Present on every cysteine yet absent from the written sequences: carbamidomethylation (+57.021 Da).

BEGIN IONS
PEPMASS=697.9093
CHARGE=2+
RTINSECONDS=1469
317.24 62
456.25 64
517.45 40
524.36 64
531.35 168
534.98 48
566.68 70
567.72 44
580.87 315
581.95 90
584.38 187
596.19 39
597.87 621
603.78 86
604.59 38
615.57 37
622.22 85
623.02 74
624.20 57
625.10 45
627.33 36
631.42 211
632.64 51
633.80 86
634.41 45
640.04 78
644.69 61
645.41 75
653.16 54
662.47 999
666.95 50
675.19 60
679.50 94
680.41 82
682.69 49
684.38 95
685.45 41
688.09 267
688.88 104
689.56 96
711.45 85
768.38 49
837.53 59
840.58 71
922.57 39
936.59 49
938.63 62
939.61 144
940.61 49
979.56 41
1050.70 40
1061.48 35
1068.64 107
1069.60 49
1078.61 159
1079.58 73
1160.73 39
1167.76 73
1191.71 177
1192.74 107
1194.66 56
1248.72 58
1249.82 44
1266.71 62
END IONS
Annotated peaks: 317.24 = y3; 534.98 = y11++; 584.38 = y12++; 627.33 = y7; 633.80 = y13++; 684.38 = y8; 685.45 = y8 isotope; 711.45 = b7; 768.38 = b8; 837.53 = a9; 840.58 = y9; 939.61 = y10; 940.61 = y10 isotope; 979.56 = b11; 1068.64 = y11; 1069.60 = y11 isotope; 1078.61 = b12; 1079.58 = b12 isotope; 1167.76 = y12; 1191.71 = b13; 1192.74 = b13 isotope; 1266.71 = y13
Potential peptides:
#1 GAVVEVRGPGGVIGK - confident
PTMs: none; Elemental formula: C61H107N19O18; Monoisotopic mass: 1393.8041 Da; Mass error: -0.1 ppm; Cleavages seen: 10 of 14; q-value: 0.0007; From protein: Glutamate 5-kinase 1 (proB, P39820); Location: 311-325; Taxon: Bacillus subtilis; Residues whose order the peaks leave open: G1-A2, P9-G11, G14-K15

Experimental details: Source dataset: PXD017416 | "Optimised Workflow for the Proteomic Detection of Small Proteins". organism=Bacillus subtilis subsp. subtilis str. 168. Sample details: strain: 168 trp+; material: cells (intracellular proteins); extract: Lys-C digest; method: LTQ Orbitrap Elite, CID. Fragmentation = CID. MS2 resolution: low (0.5 m/z tolerance).